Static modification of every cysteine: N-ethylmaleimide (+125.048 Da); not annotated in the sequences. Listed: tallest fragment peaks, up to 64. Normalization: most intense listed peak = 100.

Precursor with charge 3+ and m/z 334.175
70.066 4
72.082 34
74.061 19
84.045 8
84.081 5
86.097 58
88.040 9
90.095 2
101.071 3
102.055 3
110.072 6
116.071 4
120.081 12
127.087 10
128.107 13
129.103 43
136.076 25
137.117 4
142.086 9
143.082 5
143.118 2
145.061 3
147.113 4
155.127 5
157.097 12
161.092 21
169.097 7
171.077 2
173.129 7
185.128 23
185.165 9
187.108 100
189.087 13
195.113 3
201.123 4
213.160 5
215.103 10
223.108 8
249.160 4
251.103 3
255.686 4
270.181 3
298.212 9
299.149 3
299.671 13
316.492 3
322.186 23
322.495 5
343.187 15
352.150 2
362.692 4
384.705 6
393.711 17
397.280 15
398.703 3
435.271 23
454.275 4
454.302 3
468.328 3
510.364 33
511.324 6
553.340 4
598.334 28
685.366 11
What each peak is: {"185.128": "y1 +R[+10.0083]", "322.186": "y2 +H", "435.271": "y3 +I", "598.334": "y4 +Y", "299.671": "y4(2+)", "685.366": "y5 +S", "343.187": "y5(2+)", "393.711": "y6(2+) +T", "215.103": "b2 +DV", "384.705": "y6-H2O(2+)", "88.040": "a1", "187.108": "a2", "161.092": "internal-TS-CO", "171.077": "internal-TS-H2O", "173.129": "internal-VT-CO", "189.087": "internal-TS", "201.123": "internal-VT", "223.108": "internal-SY-CO", "251.103": "internal-SY", "352.150": "internal-TSY", "72.082": "imm. V", "74.061": "imm. T", "86.097": "imm. L/I", "110.072": "imm. H", "136.076": "imm. Y"}
Assignment: DVTSYIHR[+10.0083] (prob. 99%)
Monoisotopic mass: 999.5013 Da
Explained intensity: 63%
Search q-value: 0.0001
Taxon: Drosophila melanogaster
Order not shown by the fragments: D1-V2

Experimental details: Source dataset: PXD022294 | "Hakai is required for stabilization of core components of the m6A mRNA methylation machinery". Sample source (organism): Drosophila melanogaster. The sample: strain: S2R+; material: cells; silac mix: Hakai knockdown (heavy) vs lacZ control knockdown (light), forward. The proteins were cleaved with trypsin. For these measurements the instrument was Q Exactive Plus and fragmentation was done by HCD.